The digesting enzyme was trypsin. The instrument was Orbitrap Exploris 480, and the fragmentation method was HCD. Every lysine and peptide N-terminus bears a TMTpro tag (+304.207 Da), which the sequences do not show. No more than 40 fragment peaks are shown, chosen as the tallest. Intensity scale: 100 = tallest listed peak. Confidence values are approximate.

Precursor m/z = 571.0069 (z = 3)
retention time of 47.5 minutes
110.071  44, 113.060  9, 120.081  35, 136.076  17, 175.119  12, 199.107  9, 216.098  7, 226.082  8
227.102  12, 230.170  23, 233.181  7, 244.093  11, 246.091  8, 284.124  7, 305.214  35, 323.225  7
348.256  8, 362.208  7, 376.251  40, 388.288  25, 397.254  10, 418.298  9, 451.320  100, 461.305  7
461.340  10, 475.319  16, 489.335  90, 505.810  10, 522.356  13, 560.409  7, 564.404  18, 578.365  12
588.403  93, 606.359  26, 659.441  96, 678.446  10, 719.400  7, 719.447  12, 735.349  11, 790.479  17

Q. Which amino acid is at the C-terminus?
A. That is lysine (K).

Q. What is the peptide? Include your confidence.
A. ALVAMNENLK
Probability correct: 99%
Competing matches: n/a

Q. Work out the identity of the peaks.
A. internal-NE-CO = 216.098, internal-NE-H2O = 226.082, internal-NE = 244.093, internal-MN = 246.091, whole tag = 305.214, a1 = 348.256, b1 = 376.251, y1 = 451.320, a2 = 461.340, b2 = 489.335, a3 = 560.409, y2 = 564.404, b3 = 588.403, b4 = 659.441, y3 = 678.446, b5 = 790.479

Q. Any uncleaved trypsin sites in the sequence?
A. No missed sites.

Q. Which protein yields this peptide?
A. Coiled-coil domain-containing protein 93 (CCDC93, Q567U6), residues 388 to 397.

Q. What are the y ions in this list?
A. y1, y2 and y3.